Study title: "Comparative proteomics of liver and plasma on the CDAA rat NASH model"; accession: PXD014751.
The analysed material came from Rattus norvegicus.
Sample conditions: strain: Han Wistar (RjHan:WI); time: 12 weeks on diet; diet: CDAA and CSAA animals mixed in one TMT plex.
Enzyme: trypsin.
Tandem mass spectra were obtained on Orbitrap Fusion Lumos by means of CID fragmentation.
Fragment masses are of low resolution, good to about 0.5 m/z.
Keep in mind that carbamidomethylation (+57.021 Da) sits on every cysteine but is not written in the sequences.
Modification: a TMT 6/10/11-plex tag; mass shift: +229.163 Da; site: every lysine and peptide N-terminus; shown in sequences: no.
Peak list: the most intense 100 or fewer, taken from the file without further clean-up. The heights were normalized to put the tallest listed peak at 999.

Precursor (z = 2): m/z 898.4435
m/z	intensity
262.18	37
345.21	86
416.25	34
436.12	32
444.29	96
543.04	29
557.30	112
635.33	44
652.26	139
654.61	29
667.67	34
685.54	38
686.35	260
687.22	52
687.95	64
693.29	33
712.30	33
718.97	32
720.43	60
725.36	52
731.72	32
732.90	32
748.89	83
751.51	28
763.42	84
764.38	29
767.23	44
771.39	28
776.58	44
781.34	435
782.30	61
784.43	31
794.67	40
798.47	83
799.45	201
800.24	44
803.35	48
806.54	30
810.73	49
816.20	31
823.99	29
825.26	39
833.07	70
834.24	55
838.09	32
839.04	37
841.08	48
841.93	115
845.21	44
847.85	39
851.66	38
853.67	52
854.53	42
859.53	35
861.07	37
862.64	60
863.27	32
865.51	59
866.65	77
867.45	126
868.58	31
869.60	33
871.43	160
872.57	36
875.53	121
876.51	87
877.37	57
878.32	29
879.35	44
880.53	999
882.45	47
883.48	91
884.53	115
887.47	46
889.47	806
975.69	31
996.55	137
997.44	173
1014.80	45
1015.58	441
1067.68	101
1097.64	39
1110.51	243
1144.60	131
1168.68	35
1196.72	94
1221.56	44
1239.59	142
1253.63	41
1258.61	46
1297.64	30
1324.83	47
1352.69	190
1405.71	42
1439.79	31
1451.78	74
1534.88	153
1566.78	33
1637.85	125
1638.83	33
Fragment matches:
889.47 → p-H2O++
1015.58 → b7
781.34 → y6
686.35 → b4
1110.51 → y9
799.45 → b5
1352.69 → y11
997.44 → y8
1534.88 → b11
1239.59 → y10
652.26 → y5
1144.60 → b8
557.30 → b3
444.29 → b2
883.48 → b6-NH3
345.21 → b1
763.42 → y6-H2O
1451.78 → y12
782.30 → y6 isotope
687.22 → b4 isotope
882.45 → b6-H2O
1258.61 → b9
635.33 → y5-NH3
1221.56 → y10-H2O
879.35 → y7-NH3
1405.71 → b10
262.18 → y2
416.25 → a2
Call: DVLELTDENFESR
Reliability: 99%
Formula: C74[13C]4H123N18[15N]O29
Calculated mass: 1794.8839 Da
Explained intensity: 48%
Bonds covered: 10 of 12
Order taken from the database: T6-D7, S12-R13